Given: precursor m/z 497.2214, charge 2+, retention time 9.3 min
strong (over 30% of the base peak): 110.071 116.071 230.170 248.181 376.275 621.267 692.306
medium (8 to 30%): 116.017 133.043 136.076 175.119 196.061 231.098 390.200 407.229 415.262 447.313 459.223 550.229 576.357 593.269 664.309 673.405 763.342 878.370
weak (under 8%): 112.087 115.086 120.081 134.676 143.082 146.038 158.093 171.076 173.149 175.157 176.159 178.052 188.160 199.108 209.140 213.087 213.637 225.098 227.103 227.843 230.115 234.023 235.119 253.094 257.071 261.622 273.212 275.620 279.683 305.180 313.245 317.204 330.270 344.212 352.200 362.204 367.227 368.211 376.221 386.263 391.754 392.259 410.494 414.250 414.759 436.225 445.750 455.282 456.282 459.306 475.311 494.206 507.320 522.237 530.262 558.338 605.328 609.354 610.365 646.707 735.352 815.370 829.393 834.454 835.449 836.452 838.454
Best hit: [TMT6plex]-C[Carbamidomethyl]C[Carbamidomethyl]AAADP (secure)
PTMs: a TMT 6/10/11-plex tag on the N-terminus, carbamidomethylation on C1 and carbamidomethylation on C2
Calculated mass: 992.4258 Da
Mass error: +2.4 ppm
Explained intensity: 41%
Bond coverage: 6 of 6
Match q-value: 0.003
Termini: one end was not made by the enzyme
Residues whose order the peaks leave open: none
Peak labels: y1 at 116.071; whole tag at 230.170; b4 at 692.306; b3 at 621.267; b2 at 550.229; a3 at 593.269; y2 at 231.098; b1 at 390.200; b6 at 878.370; a4 at 664.309; b5 at 763.342; Imm-C(cam) at 133.043; a2 at 522.237; y2-H2O at 213.087; a1 at 362.204; a5 at 735.352

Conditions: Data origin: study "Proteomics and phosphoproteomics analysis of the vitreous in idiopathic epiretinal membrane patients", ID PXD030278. The sample derives from Homo sapiens. Sample details: material: vitreous humor. Digestion of the proteins employed trypsin. MS instrument: Orbitrap Exploris 480 | fragmentation: HCD.